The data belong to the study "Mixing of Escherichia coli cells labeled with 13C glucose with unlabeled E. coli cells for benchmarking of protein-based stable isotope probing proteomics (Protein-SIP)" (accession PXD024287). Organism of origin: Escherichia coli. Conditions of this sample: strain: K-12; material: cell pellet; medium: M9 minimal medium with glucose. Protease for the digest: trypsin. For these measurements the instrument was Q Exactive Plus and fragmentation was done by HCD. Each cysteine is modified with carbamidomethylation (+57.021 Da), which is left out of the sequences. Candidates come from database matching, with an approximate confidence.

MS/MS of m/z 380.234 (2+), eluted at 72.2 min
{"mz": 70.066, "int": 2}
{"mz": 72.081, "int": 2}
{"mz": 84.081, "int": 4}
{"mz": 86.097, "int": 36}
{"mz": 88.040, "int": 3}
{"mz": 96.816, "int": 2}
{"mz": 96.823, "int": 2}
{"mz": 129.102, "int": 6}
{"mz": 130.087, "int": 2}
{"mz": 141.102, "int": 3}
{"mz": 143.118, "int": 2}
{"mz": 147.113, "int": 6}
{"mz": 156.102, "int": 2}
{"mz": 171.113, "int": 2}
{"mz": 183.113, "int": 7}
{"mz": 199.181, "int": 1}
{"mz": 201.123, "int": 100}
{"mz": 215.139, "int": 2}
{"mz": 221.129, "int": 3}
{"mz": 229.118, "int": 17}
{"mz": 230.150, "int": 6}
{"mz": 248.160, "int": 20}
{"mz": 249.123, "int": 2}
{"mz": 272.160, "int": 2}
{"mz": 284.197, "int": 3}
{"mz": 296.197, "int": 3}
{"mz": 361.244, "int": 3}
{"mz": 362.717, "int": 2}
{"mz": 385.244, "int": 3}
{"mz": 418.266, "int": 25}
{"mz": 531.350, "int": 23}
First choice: DLLGITK (98%)
Modified residues: none | Theoretical neutral mass: 758.4538 Da | Bonds covered: 5 of 6 | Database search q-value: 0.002 | Measured neutral mass: 758.453 Da
Matched peaks:
201.123 → a2
86.097 → imm(L/I)
418.266 → y4
531.350 → y5
248.160 → y2
229.118 → b2
147.113 → y1
230.150 → y2-H2O
129.102 → y1-H2O
84.081 → imm(K-NH3)
385.244 → int(LGIT)
284.197 → int(LLG)
361.244 → y3
88.040 → a1
143.118 → int(LG-CO)
272.160 → int(GIT)
130.087 → y1-NH3
215.139 → int(IT)
171.113 → int(LG)